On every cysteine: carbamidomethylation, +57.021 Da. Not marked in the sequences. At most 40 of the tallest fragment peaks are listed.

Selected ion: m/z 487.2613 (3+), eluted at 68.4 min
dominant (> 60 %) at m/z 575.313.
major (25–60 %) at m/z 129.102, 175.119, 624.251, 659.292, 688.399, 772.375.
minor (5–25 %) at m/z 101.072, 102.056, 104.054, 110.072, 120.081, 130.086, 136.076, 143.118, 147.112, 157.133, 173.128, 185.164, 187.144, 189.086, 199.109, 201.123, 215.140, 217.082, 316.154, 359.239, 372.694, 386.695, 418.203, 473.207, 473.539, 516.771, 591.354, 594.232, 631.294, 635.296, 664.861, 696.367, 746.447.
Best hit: MNRQELISEALR
Certainty: 99%
From protein: Cytidine deaminase (BATR1942_10960, A0ABM5LZ42)
Position in protein: 1-12
Taxon: Bacillus atrophaeus
Identified fragments: 575.313 (y_5), 659.292 (b_5), 772.375 (b_6), 688.399 (y_6), 175.119 (y_1), 359.239 (y_3), 664.861 (y_11^2+), 101.072 (Imm-Q), 104.054 (Imm-M), 173.128 (int(IS-CO)), 201.123 (int(IS)), 102.056 (Imm-E), 631.294 (a_5), 217.082 (int(SE)), 189.086 (int(SE-CO)), 386.695 (b_6^2+)

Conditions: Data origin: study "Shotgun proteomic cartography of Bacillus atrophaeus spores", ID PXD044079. Sample from Bacillus atrophaeus ATCC 9372. Sample details: strain: ATCC 9372; material: spores; extract: SDS-PAGE single band, trypsin digest. Enzyme used for proteolysis: trypsin. Source instrument: Q Exactive HF.